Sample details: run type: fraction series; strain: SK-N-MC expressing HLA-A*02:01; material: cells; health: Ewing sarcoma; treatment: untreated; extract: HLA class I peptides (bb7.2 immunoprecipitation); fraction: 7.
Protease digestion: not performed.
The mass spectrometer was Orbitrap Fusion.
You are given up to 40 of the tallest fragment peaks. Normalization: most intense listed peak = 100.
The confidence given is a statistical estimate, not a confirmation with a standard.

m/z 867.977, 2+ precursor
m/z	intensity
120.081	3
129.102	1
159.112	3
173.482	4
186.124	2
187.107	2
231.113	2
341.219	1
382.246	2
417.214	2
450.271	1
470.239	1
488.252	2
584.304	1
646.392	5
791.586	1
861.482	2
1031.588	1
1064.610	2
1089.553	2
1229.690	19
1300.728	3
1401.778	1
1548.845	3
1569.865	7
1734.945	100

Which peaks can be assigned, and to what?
[(1734.945, "p"), (1229.690, "y_12"), (1569.865, "b_16"), (646.392, "y_6"), (1300.728, "y_13"), (120.081, "imm F"), (1548.845, "y_15"), (159.112, "a_2"), (488.252, "b_5-H2O"), (417.214, "b_4-H2O"), (861.482, "y_8"), (382.246, "PVGK internal"), (187.107, "b_2"), (1089.553, "b_11"), (450.271, "y_4"), (1401.778, "y_14"), (584.304, "PTGISQ internal"), (1031.588, "y_10")]

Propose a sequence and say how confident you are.
SVFTAPTGISQPVGKVF
How sure: 0.99
Close rivals: none in contention

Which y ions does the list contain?
y4, y6, y8, y10, y12, y13, y14 and y15.

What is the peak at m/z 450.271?
m/z 450.271: y_4, the last 4 residues (GKVF), charge 1+.

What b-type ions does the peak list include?
b2, b11 and b16.

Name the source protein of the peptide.
Transmembrane protein 237 (TMEM237, Q96Q45), residues 164 to 180.